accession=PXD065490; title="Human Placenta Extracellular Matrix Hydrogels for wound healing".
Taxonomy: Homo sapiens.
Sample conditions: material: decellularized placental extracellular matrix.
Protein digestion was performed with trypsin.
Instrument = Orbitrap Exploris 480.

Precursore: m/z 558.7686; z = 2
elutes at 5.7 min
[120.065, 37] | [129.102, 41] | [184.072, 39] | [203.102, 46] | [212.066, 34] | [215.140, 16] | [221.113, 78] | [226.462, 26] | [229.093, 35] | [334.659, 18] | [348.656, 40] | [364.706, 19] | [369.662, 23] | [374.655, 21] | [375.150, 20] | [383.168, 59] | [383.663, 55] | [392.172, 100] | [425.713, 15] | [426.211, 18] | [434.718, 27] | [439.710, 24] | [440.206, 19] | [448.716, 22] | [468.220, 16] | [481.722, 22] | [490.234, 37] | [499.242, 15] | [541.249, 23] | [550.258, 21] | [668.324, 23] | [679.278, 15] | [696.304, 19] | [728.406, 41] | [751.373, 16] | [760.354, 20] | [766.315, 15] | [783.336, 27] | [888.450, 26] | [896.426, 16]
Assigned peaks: 120.065 [y1], 203.102 [y2-H2O], 212.066 [b2-NH3], 215.140 [internal-LT], 221.113 [y2], 229.093 [b2], 348.656 [b6²⁺], 383.168 [b7-H2O²⁺], 383.663 [b7-NH3²⁺], 392.172 [b7²⁺], 439.710 [b8-H2O²⁺], 440.206 [b8-NH3²⁺], 448.716 [b8²⁺], 468.220 [internal-KDSH], 490.234 [b9-H2O²⁺], 499.242 [b9²⁺], 550.258 [prec-NH3²⁺], 679.278 [b6-NH3], 696.304 [b6], 760.354 [y7], 766.315 [b7-NH3], 783.336 [b7], 888.450 [y8], 896.426 [b8]
Suggested sequence: NNKDSHSLTT
Match probability: 99%
Elemental formula: C44H73N15O19
Precursor error: +1.7 ppm
Explained intensity: 67%
Cleavages seen: 6 of 9
Source protein: Fibrinogen alpha chain (FGA, P02671)
Residues: 98-107
Taxon: Homo sapiens
Specificity: one end was not made by the enzyme